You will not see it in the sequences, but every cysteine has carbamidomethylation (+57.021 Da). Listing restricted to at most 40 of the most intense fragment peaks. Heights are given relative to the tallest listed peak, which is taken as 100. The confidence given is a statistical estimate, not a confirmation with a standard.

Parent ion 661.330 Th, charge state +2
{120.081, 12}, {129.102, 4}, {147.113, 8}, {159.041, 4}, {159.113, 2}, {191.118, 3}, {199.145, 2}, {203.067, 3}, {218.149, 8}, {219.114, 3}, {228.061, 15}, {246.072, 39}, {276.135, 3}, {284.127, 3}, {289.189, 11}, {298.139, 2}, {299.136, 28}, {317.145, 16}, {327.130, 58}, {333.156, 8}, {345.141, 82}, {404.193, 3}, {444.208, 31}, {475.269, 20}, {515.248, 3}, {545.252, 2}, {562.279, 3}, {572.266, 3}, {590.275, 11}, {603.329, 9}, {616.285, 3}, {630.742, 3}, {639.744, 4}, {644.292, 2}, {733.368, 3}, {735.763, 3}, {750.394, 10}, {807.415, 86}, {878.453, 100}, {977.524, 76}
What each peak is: y1 +K at 147.113; y2 +A at 218.149; y3 +A at 289.189; y4 +W at 475.269; y5 +Q at 603.329; y6 +F at 750.394; y7 +G at 807.415; y8 +A at 878.453; y9 +V at 977.524; b1 +(carb)-D at 159.041; b2 +S at 246.072; b3 +V at 345.141; b4 +V at 444.208; b5 +A at 515.248; b6 +G at 572.266; y1-18 at 129.102; y6-17 at 733.368; b2-18 at 228.061; b3-18 at 327.130; a3 at 317.145; internal-VV at 199.145; internal-FQ at 276.135; internal-GFQ at 333.156; internal-AGFQ at 404.193; imm F at 120.081
Matches: {"(carb)-DSVVAGFQWAAK": 0.90}
Modifications: carbamylation on the N-terminus
Formula: C60H88N16O18
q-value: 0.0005
Observed mass: 1320.645 Da

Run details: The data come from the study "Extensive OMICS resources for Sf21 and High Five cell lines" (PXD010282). Species listed for the study: Spodoptera frugiperda and Trichoplusia ni. Sample conditions: strain: High Five; material: cells; extract: tryptic peptides, high pH reversed-phase prefractionated; method: MaxQuant Andromeda peak list, HCD FTMS. The proteins had been digested by trypsin. Note that fragments of known charge are reported as if singly charged.